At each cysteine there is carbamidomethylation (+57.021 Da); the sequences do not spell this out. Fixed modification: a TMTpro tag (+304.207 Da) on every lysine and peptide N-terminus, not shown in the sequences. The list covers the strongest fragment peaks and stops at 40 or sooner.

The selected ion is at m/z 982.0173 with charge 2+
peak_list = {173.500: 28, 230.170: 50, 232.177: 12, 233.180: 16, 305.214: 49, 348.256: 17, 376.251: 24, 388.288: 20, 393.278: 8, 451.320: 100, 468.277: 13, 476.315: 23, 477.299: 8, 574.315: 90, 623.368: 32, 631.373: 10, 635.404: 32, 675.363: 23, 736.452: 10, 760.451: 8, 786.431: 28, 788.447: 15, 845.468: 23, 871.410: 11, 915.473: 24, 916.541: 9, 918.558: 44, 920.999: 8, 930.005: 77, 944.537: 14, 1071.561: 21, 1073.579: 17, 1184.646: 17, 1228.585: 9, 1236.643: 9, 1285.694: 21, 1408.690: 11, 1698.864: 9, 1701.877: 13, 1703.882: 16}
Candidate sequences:
1. YSSNDNLETPSK, 0.90
Molecular formula: C72[13C]14H137N17[15N]4O30; Error: +0.5 ppm; Bonds covered: 5 of 11; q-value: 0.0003; Protein match: Occludin (Ocln, Q6P6T5); Protein positions: 369-380; Protein's organism: Rattus norvegicus; Neutral mass: 1962.020 Da; Order not shown by the fragments: S2-D5, N6-E8, P10-S11
Assignments: 305.214 cleaved tag, 451.320 y1, 468.277 b1, 635.404 y3, 736.452 y4, 871.410 b5

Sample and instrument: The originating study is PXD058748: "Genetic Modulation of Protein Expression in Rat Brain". The origin of the sample is Rattus norvegicus. The peptides result from digestion with trypsin. The instrument in this experiment was Orbitrap Fusion; ions were fragmented by HCD.